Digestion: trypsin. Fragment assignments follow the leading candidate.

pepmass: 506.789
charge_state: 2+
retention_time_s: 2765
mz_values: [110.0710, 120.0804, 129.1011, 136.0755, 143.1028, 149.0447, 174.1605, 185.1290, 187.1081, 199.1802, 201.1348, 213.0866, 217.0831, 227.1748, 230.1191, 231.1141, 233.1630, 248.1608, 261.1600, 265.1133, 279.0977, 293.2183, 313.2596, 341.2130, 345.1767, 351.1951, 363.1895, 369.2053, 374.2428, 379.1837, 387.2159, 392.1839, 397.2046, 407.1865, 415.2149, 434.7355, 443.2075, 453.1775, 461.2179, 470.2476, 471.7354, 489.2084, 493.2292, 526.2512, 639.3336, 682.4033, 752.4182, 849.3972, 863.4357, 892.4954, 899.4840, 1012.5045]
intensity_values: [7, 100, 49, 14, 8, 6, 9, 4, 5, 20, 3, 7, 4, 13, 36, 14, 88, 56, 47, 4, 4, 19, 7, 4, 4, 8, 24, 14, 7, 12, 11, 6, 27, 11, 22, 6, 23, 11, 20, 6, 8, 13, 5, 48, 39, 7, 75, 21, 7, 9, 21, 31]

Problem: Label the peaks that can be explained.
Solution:
248.1608: y2
363.1895: y3
526.2512: y4
639.3336: y5
752.4182: y6
899.4840: y7
261.1600: b2
374.2428: b3
129.1011: y1-H2O
345.1767: y3-H2O
233.1630: a2
199.1802: internal-LI-CO
217.0831: internal-DT
227.1748: internal-LI
279.0977: internal-YD
392.1839: internal-IYD
493.2292: internal-IYDT
120.0804: imm. F
136.0755: imm. Y

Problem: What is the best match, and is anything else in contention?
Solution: LFLIYDTK
Probability: 0.99

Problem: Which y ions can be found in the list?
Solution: y2, y3, y4, y5, y6 and y7.

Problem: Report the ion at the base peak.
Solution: The ion observed at m/z 120.0804 is imm. F. It represents the immonium ion of phenylalanine.